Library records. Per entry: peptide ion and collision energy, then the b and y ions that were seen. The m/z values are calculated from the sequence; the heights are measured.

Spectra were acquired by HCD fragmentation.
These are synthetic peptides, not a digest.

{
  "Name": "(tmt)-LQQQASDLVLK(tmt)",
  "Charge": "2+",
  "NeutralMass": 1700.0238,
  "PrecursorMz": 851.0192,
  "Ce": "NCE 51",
  "mass_to_charge": [343.254, 376.276, 471.313, 489.360, 588.428, 599.371, 701.512, 727.430, 798.467, 885.499, 1000.526],
  "intensity": [100, 31, 72, 18, 4, 29, 2, 15, 5, 1, 12],
  "label": ["b1", "y1", "b2", "y2", "y3", "b3", "y4", "b4", "b5", "b6", "b7"]
}

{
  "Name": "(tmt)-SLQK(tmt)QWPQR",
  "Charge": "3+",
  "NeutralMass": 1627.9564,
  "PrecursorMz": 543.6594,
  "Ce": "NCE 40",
  "mass_to_charge": [175.119, 303.178, 317.202, 400.230, 430.286, 458.305, 522.334, 536.317, 558.345, 586.310, 600.346, 615.374, 656.888, 663.900, 714.368, 727.930, 1071.626],
  "intensity": [91, 5, 31, 47, 23, 53, 100, 5, 23, 20, 8, 31, 8, 2, 13, 22, 7],
  "label": ["y1", "y2", "b1", "y3", "b2", "b4++", "b5++", "y6++", "b3", "y4", "y7++", "b6++", "y8++", "b7++", "y5", "b8++", "y6"]
}

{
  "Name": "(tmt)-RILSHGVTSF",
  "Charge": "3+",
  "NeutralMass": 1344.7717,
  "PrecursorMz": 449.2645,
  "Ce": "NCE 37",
  "mass_to_charge": [166.086, 193.639, 253.118, 350.239, 386.271, 418.769, 447.280, 496.814, 547.338, 590.854, 612.439, 699.471, 836.530, 893.552],
  "intensity": [28, 1, 10, 5, 4, 27, 100, 17, 3, 2, 3, 5, 2, 4],
  "label": ["y1", "b1++", "y2", "b4++", "b1", "b5++", "b6++", "b7++", "b8++", "b9++", "b3", "b4", "b5", "b6"]
}

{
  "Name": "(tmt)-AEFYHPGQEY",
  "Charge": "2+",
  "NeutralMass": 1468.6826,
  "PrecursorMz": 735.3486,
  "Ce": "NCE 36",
  "mass_to_charge": [182.081, 301.207, 311.124, 430.250, 439.224, 487.750, 496.204, 516.261, 577.318, 580.290, 593.257, 644.812, 730.315, 740.382, 877.441],
  "intensity": [9, 9, 3, 44, 13, 2, 1, 8, 88, 7, 19, 3, 2, 100, 27],
  "label": ["y1", "b1", "y2", "b2", "b5++", "b6++", "y4", "b7++", "b3", "b8++", "y5", "b9++", "y6", "b4", "b5"]
}

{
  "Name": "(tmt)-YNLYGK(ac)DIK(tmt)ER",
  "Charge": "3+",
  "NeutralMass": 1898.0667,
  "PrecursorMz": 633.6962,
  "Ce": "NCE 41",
  "mass_to_charge": [175.119, 304.162, 331.213, 387.755, 393.234, 445.269, 507.276, 558.832, 620.361, 640.364, 661.419, 696.906, 753.927, 774.503, 783.424, 840.445, 862.985, 889.530, 1116.657, 1125.578, 1238.662, 1279.721],
  "intensity": [99, 10, 5, 64, 43, 7, 100, 8, 59, 12, 15, 7, 10, 20, 20, 13, 7, 5, 20, 21, 4, 14],
  "label": ["y1", "y2", "y3++", "y4++", "b1", "y5++", "b2", "y7++", "b3", "y8++", "y3", "y9++", "y10++", "y4", "b4", "b5", "b10++", "y5", "y7", "b7", "b8", "y8"]
}

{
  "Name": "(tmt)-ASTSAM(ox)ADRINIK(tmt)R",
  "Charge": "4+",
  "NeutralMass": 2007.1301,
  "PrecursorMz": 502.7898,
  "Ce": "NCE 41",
  "mass_to_charge": [175.119, 266.692, 301.207, 323.234, 343.568, 380.256, 381.910, 388.239, 405.589, 436.798, 489.287, 514.848, 576.319, 607.880, 612.013, 647.356],
  "intensity": [100, 3, 27, 5, 53, 9, 6, 33, 22, 26, 44, 17, 68, 8, 6, 35],
  "label": ["y1", "y2++", "b1", "y3++", "y6+++", "y4++", "y7+++", "b2", "y8+++", "y5++", "b3", "y6++", "b4", "y8++", "b13+++", "b5"]
}